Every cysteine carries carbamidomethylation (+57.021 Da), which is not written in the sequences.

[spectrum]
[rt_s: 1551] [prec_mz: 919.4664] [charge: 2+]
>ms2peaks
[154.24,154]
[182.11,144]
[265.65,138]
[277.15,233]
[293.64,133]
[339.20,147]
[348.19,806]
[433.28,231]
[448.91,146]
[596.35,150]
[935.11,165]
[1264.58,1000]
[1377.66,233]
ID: IYAILPDGEVVGDSARY
Certainty: 90%
Not ruled out: -
Chemical formula: C83H128N20O27
Calculated mass: 1836.9258 Da
Bond coverage: 4 of 16
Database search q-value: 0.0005
Protein's organism: Bos taurus
Observed mass: 1836.918 Da
What each peak is: 277.15 [b2], 348.19 [b3], 1264.58 [y12], 1377.66 [y13]

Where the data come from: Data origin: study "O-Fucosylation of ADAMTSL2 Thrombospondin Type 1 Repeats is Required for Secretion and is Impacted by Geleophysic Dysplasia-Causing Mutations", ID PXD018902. In terms of species, the sample is from Mus musculus. The sample: strain: HEK293T (expression host); material: purified recombinant ADAMTSL2-Myc-6xHis protein. Enzymatic digestion was performed using chymotrypsin. Mass spectrometer Q Exactive, fragmentation HCD.